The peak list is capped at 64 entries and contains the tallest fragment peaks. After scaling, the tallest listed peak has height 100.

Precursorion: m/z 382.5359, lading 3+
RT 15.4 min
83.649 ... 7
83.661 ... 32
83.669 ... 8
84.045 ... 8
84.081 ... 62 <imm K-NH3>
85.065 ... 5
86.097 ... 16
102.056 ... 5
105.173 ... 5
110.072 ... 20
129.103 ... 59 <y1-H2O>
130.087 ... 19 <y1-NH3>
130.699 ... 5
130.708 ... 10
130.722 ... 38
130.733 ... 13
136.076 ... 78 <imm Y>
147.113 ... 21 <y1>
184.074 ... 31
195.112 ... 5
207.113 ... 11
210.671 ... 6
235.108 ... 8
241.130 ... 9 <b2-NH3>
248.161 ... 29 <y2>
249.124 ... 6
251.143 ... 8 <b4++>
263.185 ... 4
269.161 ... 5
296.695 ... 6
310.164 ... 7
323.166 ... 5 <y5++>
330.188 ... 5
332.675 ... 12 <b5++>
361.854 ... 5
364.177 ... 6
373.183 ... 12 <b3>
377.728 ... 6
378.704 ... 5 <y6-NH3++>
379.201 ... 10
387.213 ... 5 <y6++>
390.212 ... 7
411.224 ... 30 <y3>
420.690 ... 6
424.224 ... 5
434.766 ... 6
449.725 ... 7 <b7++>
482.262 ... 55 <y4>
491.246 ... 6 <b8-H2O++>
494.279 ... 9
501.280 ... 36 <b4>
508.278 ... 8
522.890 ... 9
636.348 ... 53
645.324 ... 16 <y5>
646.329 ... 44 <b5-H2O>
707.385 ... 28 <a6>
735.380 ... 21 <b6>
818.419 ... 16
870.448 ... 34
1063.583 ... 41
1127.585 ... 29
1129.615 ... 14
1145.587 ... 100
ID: TRDKYAYTK
Confidence in the match: 99%
Runners-up: none found
Calculated mass: 1144.5877 Da
Precursor mass error: -1.6 ppm
Explained intensity: 47%
Bonds covered: 6 of 8
Precursor neutral mass: 1144.586 Da
Stretches of unproven order: T1-D3

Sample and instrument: The sample was taken from Homo sapiens. The sample: material: xenograft tumor from NSG mouse; clinical group: acute myeloid leukemia; extract: MHC class I peptides. These peptides were analyzed without prior protease digestion. Tandem mass spectra were obtained on Q Exactive HF.